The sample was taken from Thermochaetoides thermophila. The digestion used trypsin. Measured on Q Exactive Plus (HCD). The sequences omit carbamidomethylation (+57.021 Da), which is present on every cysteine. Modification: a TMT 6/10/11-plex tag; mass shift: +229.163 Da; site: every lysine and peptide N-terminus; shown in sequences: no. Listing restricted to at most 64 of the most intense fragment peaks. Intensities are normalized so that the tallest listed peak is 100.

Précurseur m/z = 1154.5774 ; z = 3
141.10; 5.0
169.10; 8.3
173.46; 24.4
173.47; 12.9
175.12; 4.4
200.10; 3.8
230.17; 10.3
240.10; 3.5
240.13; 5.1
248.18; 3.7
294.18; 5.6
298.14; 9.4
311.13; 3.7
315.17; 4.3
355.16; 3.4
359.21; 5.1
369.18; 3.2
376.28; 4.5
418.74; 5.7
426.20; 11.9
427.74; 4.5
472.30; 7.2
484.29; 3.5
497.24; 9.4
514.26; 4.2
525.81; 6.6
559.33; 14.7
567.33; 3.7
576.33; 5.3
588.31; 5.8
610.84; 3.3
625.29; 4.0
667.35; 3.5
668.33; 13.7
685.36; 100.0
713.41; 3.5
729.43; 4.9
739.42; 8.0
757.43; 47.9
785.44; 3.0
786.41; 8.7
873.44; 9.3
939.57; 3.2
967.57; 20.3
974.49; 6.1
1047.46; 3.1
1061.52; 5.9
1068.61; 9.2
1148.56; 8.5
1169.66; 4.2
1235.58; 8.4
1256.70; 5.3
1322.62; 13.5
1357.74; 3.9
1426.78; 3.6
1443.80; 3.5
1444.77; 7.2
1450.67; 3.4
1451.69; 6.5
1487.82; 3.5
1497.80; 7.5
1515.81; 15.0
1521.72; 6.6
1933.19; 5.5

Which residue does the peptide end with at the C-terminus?
The residue is arginine (R).

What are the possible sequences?
1. EISPTPLTTSTSAPAEQAQSSSSTSTPPSQTR (0.99)

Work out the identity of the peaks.
- 175.12: y1
- 588.31: y5
- 685.36: y6
- 786.41: y7
- 873.44: y8
- 974.49: y9
- 1061.52: y10
- 1148.56: y11
- 1235.58: y12
- 1322.62: y13
- 1450.67: y14
- 1521.72: y15
- 359.21: b1
- 472.30: b2
- 559.33: b3
- 757.43: b5
- 967.57: b7
- 1068.61: b8
- 1169.66: b9
- 1256.70: b10
- 1357.74: b11
- 1444.77: b12
- 1515.81: b13
- 667.35: y6-H2O
- 668.33: y6-NH3
- 739.42: b5-H2O
- 1497.80: b13-H2O
- 729.43: a5
- 939.57: a7
- 1487.82: a13
- 141.10: int. AP-CO
- 169.10: int. AP
- 200.10: int. QA
- 240.13: int. APA
- 298.14: int. PAE
- 369.18: int. APAE
- 426.20: int. PAEQ
- 497.24: int. PAEQA
- 625.29: int. PAEQAQ
- 230.17: cleaved tag